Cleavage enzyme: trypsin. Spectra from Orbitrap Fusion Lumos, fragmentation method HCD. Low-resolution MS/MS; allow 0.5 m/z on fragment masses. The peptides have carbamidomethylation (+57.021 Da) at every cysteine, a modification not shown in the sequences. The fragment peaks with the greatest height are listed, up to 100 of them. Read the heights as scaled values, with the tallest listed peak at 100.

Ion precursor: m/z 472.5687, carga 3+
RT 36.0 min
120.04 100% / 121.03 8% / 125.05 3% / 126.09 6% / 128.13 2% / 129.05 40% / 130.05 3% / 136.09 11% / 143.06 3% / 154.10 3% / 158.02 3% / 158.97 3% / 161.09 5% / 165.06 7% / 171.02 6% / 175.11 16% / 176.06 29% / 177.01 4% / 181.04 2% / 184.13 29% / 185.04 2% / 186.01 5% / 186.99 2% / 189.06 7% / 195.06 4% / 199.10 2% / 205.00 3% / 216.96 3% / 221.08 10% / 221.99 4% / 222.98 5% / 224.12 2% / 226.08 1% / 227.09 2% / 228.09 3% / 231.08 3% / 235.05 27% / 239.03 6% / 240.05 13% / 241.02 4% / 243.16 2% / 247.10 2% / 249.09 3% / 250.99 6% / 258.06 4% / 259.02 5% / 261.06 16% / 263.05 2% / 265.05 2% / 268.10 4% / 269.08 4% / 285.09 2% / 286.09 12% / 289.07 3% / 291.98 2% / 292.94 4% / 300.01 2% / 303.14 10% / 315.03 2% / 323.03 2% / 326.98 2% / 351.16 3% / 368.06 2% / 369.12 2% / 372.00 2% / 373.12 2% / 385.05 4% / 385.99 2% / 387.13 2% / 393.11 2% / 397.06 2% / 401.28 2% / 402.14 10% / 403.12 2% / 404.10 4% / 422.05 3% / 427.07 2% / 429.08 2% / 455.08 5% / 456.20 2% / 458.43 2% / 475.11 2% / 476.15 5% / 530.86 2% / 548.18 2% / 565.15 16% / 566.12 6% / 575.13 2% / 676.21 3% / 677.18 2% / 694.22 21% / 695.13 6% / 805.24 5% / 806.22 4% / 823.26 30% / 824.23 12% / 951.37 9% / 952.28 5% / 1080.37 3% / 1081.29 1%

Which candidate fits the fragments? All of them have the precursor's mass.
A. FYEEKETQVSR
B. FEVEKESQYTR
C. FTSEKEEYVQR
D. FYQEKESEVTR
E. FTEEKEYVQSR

C (FTSEKEEYVQR). Match counts for b and y ions: 2 for A, 2 for B, 10 for C, 1 for D and 4 for E.

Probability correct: 0.99
Matched peaks:
120.04 → F immonium
823.26 → y6
694.22 → y5
565.15 → y4
175.11 → y1
824.23 → y6 M+1
286.09 → y2-NH3
136.09 → Y immonium
221.08 → a2
402.14 → y3
303.14 → y2
951.37 → y7
566.12 → y4 M+1
695.13 → y5 M+1
476.15 → y7 2+
952.28 → y7 M+1
158.02 → y1-NH3
249.09 → b2
1080.37 → y8
1081.29 → y8 M+1